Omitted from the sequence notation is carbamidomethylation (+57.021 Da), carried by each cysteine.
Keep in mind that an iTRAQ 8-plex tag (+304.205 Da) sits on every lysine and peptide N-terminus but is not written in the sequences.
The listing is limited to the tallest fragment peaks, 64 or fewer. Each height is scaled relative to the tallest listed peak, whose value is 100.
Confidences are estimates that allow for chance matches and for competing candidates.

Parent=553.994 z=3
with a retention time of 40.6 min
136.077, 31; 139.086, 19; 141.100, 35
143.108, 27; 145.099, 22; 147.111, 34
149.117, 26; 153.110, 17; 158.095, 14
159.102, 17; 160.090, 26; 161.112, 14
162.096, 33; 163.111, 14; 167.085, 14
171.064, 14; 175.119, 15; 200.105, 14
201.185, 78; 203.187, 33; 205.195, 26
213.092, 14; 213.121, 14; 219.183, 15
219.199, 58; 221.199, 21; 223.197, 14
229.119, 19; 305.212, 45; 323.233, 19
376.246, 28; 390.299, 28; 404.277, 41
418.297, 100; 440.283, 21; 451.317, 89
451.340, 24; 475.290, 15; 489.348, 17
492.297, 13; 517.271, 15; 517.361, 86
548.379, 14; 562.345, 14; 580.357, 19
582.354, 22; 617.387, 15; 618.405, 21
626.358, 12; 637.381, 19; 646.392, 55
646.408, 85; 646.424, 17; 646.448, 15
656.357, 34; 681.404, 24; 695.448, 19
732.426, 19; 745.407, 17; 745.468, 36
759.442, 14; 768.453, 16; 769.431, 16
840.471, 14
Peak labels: 451.317 (y(1)), 580.357 (y(2)), 681.404 (y(3)), 768.453 (y(4)), 418.297 (b(1)), 517.361 (b(2)), 646.408 (b(3)), 745.468 (b(4)), 562.345 (y(2)-H2O), 390.299 (a(1)), 618.405 (a(3)), 305.212 (intact tag)
Sequence: LVEVFSTEK (confidence 99%)
Modifications: only the fixed ones
Formula: C62[13C]14H126N16[15N]2O22
Calculated mass: 1658.9704 Da
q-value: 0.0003
Organism: Mus musculus
Order not shown by the fragments: none

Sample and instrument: The sample derives from Mus musculus. Recorded for this sample: material: cultured fibroblast cells; time: 24 h treatment; medium: DMEM with 10% fetal bovine serum; mixed in run: normal NIH-3T3 and Ras-transformed NIH-3T3 cells treated with vehicle (DMSO), geldanamycin, PU-H71 or pochoxime A. The digesting enzyme was trypsin. Instrument of acquisition: TripleTOF 5600.